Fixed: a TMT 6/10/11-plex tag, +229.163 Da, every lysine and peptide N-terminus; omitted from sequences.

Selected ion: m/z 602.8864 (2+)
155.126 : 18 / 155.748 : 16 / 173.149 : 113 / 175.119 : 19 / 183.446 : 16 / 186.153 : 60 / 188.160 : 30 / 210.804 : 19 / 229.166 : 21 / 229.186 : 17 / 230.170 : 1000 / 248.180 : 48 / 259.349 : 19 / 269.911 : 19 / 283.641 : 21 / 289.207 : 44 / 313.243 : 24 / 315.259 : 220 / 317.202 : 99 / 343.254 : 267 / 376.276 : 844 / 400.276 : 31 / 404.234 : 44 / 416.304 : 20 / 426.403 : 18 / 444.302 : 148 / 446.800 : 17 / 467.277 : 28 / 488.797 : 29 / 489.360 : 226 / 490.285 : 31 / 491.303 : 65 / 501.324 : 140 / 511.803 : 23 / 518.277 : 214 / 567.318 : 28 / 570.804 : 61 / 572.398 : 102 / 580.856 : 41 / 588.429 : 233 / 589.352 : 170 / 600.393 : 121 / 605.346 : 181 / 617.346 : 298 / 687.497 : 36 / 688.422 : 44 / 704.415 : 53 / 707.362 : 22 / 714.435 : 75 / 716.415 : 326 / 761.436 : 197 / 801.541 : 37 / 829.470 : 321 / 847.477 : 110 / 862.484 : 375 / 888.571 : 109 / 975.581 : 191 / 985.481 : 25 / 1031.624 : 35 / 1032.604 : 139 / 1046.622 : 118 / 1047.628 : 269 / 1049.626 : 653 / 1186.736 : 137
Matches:
  SSNVVLK - likely
  SSNVVIK - long shot
Marked peaks (top candidate): tag ion at 230.170; y1 at 376.276; b5 at 716.415; b4 at 617.346; y3 at 588.429; y2 at 489.360; b3 at 518.277; a4 at 589.352; y6 at 888.571; b1 at 317.202; b2 at 404.234; a5 at 688.422; a1 at 289.207; y5 at 801.541; y4 at 687.497; a3 at 490.285

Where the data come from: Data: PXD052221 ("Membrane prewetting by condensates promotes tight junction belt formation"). Source organism: Canis lupus familiaris. Enzyme used for proteolysis: trypsin. The measurements were made on Orbitrap Fusion Lumos.